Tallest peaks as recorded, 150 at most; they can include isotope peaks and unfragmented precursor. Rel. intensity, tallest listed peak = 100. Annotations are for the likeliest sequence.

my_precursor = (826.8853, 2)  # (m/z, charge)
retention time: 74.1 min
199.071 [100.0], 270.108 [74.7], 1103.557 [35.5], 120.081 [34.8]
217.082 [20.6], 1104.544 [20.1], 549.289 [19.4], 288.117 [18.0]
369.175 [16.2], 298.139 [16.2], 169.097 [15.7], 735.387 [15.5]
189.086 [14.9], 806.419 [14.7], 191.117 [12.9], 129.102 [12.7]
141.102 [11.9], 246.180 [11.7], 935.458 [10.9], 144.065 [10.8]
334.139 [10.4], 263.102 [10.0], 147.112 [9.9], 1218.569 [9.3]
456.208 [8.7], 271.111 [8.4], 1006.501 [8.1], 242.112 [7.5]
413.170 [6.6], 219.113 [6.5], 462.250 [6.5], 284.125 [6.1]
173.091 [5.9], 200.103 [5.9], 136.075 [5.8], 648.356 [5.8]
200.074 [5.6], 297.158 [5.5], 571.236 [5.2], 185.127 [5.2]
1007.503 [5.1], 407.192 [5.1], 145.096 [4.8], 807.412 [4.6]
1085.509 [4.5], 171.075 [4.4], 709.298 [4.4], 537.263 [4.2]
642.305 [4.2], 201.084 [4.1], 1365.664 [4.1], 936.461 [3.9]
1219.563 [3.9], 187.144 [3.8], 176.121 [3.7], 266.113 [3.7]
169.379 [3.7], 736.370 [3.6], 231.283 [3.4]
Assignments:
ion	m/z
y1 +K	147.11
y2 +V	246.18
y4 +SE	462.25
y5 +S	549.29
y6 +V	648.36
y7 +S	735.39
y8 +A	806.42
y9 +E	935.46
y10 +A	1006.50
y11 +P	1103.56
y12 +D	1218.57
y13 +F	1365.66
b2 +DT	217.08
b3 +A	288.12
y1-H2O	129.10
b2-H2O	199.07
b3-H2O	270.11
a2	189.09
internal PA-CO	141.10
internal TA-CO	145.10
internal PA	169.10
internal TA	173.09
internal AF-CO	191.12
internal AE	201.08
internal AF	219.11
internal FD	263.10
internal DPA	284.13
internal PAE	298.14
internal AFD	334.14
internal PAEA	369.18
internal PAEAS	456.21
immonium F	120.08
b2-H2O isotope	200.07
b3-H2O isotope	271.11
y9 isotope	936.46
y10 isotope	1007.50
y12 isotope	1219.56
Ranking:
- DTAFDPAEASVSSEVK, high, 99%
Error: -1.0 ppm
Share of listed intensity explained: 82%
Cleavages seen: 13 of 15
Source protein: Conjugal transfer protein (pilX10, B1VJ55)
Precursor neutral mass: 1651.756 Da
Order taken from the database: D1-T2, S13-E14

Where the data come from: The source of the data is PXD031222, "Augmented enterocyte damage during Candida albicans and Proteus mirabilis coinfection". The study's record names Candida albicans and Proteus mirabilis HI4320. Experimental condition: strain: HI4320; medium: KBM cell culture medium; treatment: none (unconditioned medium); time: 5 h. Enzymatic digestion was performed using trypsin. The spectra were recorded on Q Exactive HF.